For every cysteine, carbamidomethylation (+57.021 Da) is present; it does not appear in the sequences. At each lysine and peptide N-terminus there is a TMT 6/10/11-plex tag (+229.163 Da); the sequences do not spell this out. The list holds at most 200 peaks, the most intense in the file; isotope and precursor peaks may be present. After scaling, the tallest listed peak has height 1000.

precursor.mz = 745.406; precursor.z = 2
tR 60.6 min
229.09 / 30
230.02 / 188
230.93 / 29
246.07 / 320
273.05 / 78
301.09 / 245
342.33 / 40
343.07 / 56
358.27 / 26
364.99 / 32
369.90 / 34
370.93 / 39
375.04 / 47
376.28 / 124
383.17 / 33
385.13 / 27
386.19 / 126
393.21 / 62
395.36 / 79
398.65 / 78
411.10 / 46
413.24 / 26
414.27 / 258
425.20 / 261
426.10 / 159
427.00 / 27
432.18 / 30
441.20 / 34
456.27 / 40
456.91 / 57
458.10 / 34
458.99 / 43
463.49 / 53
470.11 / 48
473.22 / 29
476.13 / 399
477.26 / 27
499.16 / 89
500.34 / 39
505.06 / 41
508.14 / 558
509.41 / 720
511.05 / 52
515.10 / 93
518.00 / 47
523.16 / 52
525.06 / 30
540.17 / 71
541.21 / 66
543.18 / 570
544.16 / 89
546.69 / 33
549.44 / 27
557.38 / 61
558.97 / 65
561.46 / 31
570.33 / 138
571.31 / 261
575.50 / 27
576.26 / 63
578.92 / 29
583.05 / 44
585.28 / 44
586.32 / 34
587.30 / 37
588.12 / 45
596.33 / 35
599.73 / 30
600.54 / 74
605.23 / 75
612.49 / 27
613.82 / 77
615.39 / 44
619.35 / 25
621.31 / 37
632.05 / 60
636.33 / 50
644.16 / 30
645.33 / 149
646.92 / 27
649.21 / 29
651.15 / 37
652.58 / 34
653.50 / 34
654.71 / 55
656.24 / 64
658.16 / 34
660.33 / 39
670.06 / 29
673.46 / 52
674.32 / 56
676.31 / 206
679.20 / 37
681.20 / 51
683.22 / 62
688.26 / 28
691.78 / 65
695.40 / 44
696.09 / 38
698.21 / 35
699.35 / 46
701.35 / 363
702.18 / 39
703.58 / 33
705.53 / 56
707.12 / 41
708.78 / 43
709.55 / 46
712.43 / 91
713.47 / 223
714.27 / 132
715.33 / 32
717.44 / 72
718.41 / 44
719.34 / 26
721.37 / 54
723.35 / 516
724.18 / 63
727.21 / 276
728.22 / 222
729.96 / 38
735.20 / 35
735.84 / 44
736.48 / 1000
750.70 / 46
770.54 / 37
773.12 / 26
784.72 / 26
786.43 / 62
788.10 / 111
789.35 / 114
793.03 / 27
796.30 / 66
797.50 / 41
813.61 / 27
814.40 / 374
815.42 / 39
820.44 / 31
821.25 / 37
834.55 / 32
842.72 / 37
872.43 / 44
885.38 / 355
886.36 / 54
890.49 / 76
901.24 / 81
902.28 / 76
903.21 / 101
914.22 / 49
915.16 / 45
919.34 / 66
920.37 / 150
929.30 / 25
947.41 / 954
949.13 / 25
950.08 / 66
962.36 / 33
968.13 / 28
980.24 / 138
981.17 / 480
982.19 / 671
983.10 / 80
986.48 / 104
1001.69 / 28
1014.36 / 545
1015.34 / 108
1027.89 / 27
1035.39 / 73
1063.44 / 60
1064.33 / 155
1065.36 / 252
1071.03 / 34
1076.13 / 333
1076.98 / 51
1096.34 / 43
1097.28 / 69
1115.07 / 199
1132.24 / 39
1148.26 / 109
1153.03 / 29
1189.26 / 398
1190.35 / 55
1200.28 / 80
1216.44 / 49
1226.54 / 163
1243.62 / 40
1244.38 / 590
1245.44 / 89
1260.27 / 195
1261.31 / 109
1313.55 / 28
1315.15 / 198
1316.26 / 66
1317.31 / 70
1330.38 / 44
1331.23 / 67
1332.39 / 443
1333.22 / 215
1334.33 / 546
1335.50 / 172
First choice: ALEGTLAETEAR (0.99)
Calculated mass: 1488.7987 Da | Intensity explained: 30% | Backbone bonds with an ion: 9 of 11 | Protein match: Keratin, type I cytoskeletal 19 (Krt19, P19001) | Protein positions: 322-333 | Observed mass: 1488.797 Da
Fragment ions:
- 246.07: y2
- 375.04: y3
- 476.13: y4
- 605.23: y5
- 676.31: y6
- 789.35: y7
- 947.41: y9
- 301.09: b1
- 414.27: b2
- 543.18: b3
- 701.35: b5
- 814.40: b6
- 885.38: b7
- 1014.36: b8
- 658.16: y6-H2O
- 1226.54: b10-H2O
- 273.05: a1
- 386.19: a2
- 515.10: a3
- 986.48: a8
- 736.48: p-H2O 2+
- 477.26: y4 isotope
- 544.16: b3 isotope
- 702.18: b5 isotope
- 815.42: b6 isotope
- 886.36: b7 isotope
- 1015.34: b8 isotope

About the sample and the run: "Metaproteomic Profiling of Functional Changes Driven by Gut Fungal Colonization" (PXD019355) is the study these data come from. The biological source of the sample is Mus musculus. Gnotobiotic mice were colonized with a bacterial consortium, a fungal consortium, both, or kept germ-free to study how gut fungi change the host proteome. Jejunal tissue was analysed with TMT 6-plex labelling, with several samples mixed in each run. The sample: material: jejunal tissue. Proteins were cut into peptides with trypsin. Peptides were fragmented with CID and the spectra were recorded on Orbitrap Fusion Lumos. Low-resolution MS/MS; allow 0.5 m/z on fragment masses.